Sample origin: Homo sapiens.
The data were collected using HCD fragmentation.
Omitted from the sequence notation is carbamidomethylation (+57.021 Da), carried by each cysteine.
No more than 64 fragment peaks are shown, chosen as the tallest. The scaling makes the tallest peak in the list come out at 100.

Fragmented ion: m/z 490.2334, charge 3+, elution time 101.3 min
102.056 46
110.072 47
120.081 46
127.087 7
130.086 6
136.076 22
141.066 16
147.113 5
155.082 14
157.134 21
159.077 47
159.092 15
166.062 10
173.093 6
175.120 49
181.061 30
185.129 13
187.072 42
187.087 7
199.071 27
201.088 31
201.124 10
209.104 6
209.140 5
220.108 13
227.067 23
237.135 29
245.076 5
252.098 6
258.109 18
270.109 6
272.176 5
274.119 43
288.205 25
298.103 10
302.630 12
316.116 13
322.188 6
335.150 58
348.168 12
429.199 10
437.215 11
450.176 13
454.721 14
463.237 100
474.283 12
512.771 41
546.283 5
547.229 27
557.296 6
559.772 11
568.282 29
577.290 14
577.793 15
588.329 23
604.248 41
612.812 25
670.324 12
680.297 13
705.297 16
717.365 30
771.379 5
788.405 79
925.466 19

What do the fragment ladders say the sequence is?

For the precursor at m/z 490.2334 in charge state 3+, the neutral mass is 1467.678 Da.

Here is the y series, read from the C-terminus and starting from water plus a proton (19.018):
y1 175.120: +156.102 = R
y2 288.205: +113.085 = L/I
y3 474.283: +186.078 = W
y4 588.329: +114.046 = N
y5 717.365: +129.036 = E
y6 788.405: +71.040 = A
y7 925.466: +137.061 = H
Subtracting the last y ion from MH+: 543.22 = unidentified residues

Stepping through the b ions from the N-terminus, beginning from a proton (1.007):
b2 245.076: +244.069 = possibly D + E, or M(+15.99) + P (order not shown)
b3 316.116: +71.040 = A

From b 316.116, y 925.466 and the neutral mass: 228.11 = possibly D + L/I, or E + V, or M + P (order not shown)

From these steps alone: {244.069}A{228.11}HAENWLR. L = Leu or Ile.

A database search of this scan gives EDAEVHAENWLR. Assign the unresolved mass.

ED weighs 244.070, for the gap of 244.069.
EV weighs 228.111, for the gap of 228.11.
Calculated mass 1467.674 Da; observed 1467.678 Da.

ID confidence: almost certain, 99%
Fragment annotation: a1 = 102.06; immonium H = 110.07; int DA-CO = 159.08; immonium W = 159.09; int AE-CO = 173.09; y1 = 175.12; int DA = 187.07; int AE = 201.09; int HA = 209.10; int VH-CO = 209.14; b2-H2O = 227.07; int VH = 237.14; b2 = 245.08; y2 = 288.21; b3-H2O = 298.10; b3 = 316.12; int AEVH = 437.22; y7-NH3++ = 454.72; y7++ = 463.24; y3 = 474.28; y8++ = 512.77; y9-H2O++ = 568.28; y9++ = 577.29; y9++ isotope = 577.79; y4 = 588.33; y10++ = 612.81; y11++ = 670.32; y5 = 717.37; y6-NH3 = 771.38; y6 = 788.41; y7 = 925.47